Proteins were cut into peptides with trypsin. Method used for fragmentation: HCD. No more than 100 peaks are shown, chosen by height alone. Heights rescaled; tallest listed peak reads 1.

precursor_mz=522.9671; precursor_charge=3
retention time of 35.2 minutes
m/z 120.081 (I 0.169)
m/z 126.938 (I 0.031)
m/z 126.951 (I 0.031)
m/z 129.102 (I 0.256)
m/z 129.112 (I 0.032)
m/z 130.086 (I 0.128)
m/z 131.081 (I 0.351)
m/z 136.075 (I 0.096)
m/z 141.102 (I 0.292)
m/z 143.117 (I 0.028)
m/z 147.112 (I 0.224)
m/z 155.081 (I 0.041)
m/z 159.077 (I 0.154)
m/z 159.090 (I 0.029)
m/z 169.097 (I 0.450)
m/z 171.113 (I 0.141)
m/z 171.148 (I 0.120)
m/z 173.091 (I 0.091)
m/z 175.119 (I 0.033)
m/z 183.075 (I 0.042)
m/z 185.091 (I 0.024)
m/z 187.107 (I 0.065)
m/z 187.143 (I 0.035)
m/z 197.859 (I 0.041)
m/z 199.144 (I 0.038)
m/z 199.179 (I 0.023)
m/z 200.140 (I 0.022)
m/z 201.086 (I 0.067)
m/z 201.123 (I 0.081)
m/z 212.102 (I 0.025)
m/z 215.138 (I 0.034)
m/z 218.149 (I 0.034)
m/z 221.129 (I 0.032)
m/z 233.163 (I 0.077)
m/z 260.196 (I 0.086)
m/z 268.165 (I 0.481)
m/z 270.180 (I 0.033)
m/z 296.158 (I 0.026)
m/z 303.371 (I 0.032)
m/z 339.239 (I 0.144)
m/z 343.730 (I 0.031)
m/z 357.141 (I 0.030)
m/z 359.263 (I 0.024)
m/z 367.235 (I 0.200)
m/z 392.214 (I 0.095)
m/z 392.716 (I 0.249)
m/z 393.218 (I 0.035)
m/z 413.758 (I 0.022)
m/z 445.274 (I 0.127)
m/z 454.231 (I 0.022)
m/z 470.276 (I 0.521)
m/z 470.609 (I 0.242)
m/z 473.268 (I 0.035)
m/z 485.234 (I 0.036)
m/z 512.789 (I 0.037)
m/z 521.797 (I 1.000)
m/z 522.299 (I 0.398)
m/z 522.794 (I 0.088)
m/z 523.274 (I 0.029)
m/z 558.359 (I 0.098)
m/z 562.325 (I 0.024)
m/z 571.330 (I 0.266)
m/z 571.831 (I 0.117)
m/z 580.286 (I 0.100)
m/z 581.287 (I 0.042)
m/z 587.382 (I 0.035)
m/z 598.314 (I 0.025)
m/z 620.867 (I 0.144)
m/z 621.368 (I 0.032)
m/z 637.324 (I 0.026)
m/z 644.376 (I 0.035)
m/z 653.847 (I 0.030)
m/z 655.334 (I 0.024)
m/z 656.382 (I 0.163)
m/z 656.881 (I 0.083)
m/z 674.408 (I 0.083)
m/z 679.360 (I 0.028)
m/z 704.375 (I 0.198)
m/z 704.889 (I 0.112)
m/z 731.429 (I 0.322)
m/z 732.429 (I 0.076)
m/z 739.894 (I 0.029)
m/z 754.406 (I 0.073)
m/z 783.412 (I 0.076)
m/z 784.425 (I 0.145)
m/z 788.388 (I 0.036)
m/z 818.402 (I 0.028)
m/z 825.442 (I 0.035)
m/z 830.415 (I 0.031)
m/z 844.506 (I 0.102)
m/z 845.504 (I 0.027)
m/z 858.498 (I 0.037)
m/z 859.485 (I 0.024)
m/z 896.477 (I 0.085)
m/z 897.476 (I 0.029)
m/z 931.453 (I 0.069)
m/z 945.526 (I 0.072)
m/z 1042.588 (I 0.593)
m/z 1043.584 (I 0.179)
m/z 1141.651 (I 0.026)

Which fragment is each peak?
147.112 is y1 +K; 218.149 is y2 +A; 445.274 is y5 +GVA; 558.359 is y6 +I; 343.730 is y7(2+) +K; 858.498 is y9 +GD; 945.526 is y10 +S; 473.268 is y10(2+); 1042.588 is y11 +P; 1141.651 is y12 +V; 571.330 is y12(2+); 620.867 is y13(2+) +V; 656.382 is y14(2+) +A; 470.276 is y15(3+) +P; 159.077 is b2 +SA; 129.102 is y1-H2O; 130.086 is y1-NH3; 200.140 is y2-H2O; 201.123 is y2-NH3; 512.789 is y11-H2O(2+); 562.325 is y12-H2O(2+); 731.429 is y16-H2O(2+); 131.081 is a2; 268.165 is int PAV; 270.180 is int AVV; 357.141 is int PSGD; 367.235 is int PAVV; 485.234 is int PSGDK; 598.314 is int PSGDKI; 470.609 is y15(3+)+i; 571.831 is y12(2+)+i; 621.368 is y13(2+)+i; 656.881 is y14(2+)+i; 1043.584 is y11+i

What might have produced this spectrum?
1) SAPAVVPSGDKIGVAAK (0.99)